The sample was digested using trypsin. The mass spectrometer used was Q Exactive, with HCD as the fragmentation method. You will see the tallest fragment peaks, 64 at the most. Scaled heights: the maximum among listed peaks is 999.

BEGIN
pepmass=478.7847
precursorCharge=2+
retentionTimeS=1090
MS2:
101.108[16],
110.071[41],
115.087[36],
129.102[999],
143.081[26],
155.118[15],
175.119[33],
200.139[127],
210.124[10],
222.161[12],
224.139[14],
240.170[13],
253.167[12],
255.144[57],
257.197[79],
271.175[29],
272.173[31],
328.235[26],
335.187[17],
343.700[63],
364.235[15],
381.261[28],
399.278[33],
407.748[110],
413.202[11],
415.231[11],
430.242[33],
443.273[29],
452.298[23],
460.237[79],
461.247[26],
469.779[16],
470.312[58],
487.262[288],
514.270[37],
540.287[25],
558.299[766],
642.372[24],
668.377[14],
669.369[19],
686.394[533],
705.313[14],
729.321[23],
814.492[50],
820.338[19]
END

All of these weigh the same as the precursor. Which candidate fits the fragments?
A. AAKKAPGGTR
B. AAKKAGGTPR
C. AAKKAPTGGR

Option B: AAKKAGGTPR.

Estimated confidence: high, 99%
Fragment matches: 101.11 (immonium K); 115.09 (a2); 143.08 (b2); 175.12 (y1); 200.14 (int(AK)); 253.17 (b3-18); 255.14 (y2-17); 257.20 (int(KK)); 271.18 (b3); 272.17 (y2); 328.24 (int(AKK)); 335.19 (y7-17^2+); 343.70 (y7^2+); 381.26 (b4-18); 399.28 (b4); 407.75 (y8^2+); 430.24 (y4); 443.27 (y9^2+); 452.30 (b5-18); 469.78 (precursor-18^2+); 470.31 (b5); 487.26 (y5); 540.29 (y6-18); 558.30 (y6); 668.38 (b8-17); 669.37 (y7-17); 686.39 (y7); 814.49 (y8)